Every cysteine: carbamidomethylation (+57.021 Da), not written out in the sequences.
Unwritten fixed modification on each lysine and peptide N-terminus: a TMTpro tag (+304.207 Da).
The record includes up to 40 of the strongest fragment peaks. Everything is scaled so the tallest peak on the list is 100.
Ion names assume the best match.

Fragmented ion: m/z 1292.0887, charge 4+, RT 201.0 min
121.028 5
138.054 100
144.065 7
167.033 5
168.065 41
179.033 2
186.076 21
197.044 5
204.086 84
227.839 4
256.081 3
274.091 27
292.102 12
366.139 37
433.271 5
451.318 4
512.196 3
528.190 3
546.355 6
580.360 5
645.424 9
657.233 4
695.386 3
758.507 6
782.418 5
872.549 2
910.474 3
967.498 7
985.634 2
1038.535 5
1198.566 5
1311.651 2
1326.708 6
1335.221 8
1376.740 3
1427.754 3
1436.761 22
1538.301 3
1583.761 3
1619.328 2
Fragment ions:
451.318	y1
580.360	y2
695.386	y3
782.418	y4
910.474	y6
967.498	y7
1038.535	y8
1198.566	y9
1311.651	y10
1583.761	y13
433.271	b1
546.355	b2
645.424	b3
758.507	b4
872.549	b5
985.634	b6
138.054	HexNAc fragment oxonium
144.065	HexNAc fragment oxonium
168.065	HexNAc-2H2O oxonium
186.076	HexNAc-H2O oxonium
204.086	HexNAc oxonium
274.091	NeuAc-H2O oxonium
292.102	NeuAc oxonium
366.139	HexHexNAc oxonium
528.190	Hex2HexNAc oxonium
657.233	HexHexNAcNeuAc oxonium
1335.221	Y0++
1436.761	Y1++
1538.301	Y2++
1619.328	Y3++
Suggested sequence: QLVLNLTGNTLCAGGASDEK, glycosylated (about 2496 Da of glycan, composition uncertain)
Confidence in the match: 90%
Measured neutral mass: 5164.326 Da

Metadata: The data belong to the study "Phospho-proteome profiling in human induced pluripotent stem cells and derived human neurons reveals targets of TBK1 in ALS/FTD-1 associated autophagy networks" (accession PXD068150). The sample derives from Homo sapiens. The sample: method: TMTpro 18-plex, Orbitrap HCD MS2. The protease used was trypsin. Fragmentation: HCD.